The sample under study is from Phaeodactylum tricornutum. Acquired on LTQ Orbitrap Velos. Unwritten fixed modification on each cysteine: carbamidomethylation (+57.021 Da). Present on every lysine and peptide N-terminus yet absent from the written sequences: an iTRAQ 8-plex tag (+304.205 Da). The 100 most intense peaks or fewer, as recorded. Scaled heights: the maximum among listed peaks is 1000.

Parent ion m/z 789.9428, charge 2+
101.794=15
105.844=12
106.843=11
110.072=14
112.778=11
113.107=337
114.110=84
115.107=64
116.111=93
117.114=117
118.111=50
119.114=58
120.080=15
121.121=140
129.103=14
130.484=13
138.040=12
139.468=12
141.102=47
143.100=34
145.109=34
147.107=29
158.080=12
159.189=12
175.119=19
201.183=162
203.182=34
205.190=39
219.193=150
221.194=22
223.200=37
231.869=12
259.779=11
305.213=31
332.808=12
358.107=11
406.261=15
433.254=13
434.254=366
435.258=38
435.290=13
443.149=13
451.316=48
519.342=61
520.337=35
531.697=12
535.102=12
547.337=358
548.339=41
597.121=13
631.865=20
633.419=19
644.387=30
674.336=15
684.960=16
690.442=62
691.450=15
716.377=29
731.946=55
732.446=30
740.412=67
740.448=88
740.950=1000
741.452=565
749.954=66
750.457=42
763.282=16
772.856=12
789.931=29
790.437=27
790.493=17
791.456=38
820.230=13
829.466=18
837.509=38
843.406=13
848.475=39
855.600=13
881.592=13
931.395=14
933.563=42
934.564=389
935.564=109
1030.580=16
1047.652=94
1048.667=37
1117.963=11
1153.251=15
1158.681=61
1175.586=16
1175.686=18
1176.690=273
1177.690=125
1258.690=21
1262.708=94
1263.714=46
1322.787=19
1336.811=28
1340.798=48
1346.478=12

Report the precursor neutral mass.
Multiplying (m/z − 1.00728) by 2 gives a neutral mass of 1577.871 Da.

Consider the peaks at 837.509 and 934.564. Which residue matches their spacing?
Gap of 97.055 observed, consistent with residue mass 97.053 for proline (P).

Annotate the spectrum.
- y1, 451.316
- y5, 837.509
- y6, 934.564
- b1, 434.254
- a1, 406.261
- cleaved tag, 305.213
- reporter, 113.107
- reporter, 114.110
- reporter, 115.107
- reporter, 116.111
- reporter, 117.114
- reporter, 118.111
- reporter, 119.114
- reporter, 121.121
- b1 M+1, 435.258
- y6 M+1, 935.564

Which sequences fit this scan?
  ENPPTSTPK [98%]

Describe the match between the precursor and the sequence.
A theoretical m/z of 789.9510 puts the error at -10.4 ppm.

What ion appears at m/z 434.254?
The peak at m/z 434.254 is b1: the first residue (E), charge 1+.